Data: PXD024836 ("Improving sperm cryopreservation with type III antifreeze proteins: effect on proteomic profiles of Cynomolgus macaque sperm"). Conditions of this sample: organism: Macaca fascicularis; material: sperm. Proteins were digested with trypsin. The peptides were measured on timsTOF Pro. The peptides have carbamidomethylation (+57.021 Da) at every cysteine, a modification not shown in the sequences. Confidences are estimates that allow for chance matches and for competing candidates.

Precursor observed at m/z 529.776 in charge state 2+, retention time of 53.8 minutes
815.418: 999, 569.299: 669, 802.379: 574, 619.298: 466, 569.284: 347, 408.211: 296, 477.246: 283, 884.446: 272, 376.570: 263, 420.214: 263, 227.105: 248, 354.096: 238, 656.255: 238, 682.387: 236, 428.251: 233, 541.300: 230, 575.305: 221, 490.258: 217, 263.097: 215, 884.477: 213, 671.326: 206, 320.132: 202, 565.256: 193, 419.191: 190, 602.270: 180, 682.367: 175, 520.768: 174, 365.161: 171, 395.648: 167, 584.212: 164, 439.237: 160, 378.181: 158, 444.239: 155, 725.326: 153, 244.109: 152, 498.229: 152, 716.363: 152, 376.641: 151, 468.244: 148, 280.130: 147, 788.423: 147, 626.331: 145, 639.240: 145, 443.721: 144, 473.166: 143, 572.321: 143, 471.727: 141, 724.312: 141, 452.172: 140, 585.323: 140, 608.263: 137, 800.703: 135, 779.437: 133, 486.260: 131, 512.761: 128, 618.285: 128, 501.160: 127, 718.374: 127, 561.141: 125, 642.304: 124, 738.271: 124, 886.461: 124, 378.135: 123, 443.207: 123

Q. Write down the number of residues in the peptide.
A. Residue count: 9.

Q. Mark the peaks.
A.
y7	815.418
b5	569.299
y5	619.298
y7^2	408.211
b8	884.446
b6	682.387
a5	541.300
y4	490.258
y5-NH3	602.270
precursor-H2O^2	520.768
y8^2	486.260
y6	718.374

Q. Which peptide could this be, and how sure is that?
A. SRPVELSDR (prob. 99%)

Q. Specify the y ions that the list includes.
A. y4, y5, y6, y7 and y8.